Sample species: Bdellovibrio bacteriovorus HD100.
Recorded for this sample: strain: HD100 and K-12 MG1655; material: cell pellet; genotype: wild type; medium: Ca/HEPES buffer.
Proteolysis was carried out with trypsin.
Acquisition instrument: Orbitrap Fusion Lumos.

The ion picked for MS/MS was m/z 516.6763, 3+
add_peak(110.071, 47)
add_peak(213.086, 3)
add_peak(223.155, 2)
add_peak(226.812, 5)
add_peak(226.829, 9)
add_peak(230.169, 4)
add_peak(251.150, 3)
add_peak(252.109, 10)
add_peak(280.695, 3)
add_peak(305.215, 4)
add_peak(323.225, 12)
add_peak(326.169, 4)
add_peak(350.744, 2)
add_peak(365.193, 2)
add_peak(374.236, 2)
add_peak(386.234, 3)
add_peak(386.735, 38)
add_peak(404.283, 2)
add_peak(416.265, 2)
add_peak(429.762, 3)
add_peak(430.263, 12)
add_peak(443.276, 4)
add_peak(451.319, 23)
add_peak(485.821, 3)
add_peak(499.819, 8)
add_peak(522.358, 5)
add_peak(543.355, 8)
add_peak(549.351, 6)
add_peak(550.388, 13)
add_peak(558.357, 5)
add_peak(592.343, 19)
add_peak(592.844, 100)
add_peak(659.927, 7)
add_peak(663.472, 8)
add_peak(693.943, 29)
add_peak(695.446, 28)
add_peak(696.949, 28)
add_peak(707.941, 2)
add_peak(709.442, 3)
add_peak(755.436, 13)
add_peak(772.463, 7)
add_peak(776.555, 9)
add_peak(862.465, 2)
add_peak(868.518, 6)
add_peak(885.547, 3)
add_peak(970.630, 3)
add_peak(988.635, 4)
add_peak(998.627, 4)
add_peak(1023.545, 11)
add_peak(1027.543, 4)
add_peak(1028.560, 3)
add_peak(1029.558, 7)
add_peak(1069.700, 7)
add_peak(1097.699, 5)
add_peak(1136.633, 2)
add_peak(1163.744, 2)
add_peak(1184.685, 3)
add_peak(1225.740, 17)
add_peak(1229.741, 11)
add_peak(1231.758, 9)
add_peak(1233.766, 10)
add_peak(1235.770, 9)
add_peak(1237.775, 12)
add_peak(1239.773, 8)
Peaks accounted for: 451.319 [y1 +K(tmtpro)]; 550.388 [y2 +V]; 663.472 [y3 +L]; 776.555 [y4 +I]; 988.635 [y6 +PD]; 404.283 [b1 +(tmtpro)-V]; 280.695 [b2²⁺ +R]; 772.463 [b4 +PD]; 386.735 [b4²⁺]; 885.547 [b5 +I]; 443.276 [b5²⁺]; 998.627 [b6 +L]; 499.819 [b6²⁺]; 1097.699 [b7 +V]; 549.351 [b7²⁺]; 970.630 [y6-H2O]; 485.821 [y6-H2O²⁺]; 543.355 [b2-NH3]; 755.436 [b4-NH3]; 868.518 [b5-NH3]; 1069.700 [a7]; 326.169 [PDI internal]; 305.215 [whole tag]
Leading candidate: (tmtpro)-VRPDILVK(tmtpro)
Reliability: confident, 99%
Modifications: a TMTpro tag on the N-terminus and a TMTpro tag on K8; Matched intensity: 29%; Backbone bonds with an ion: 6 of 7; Measured neutral mass: 1547.007 Da; Order taken from the database: P3-D4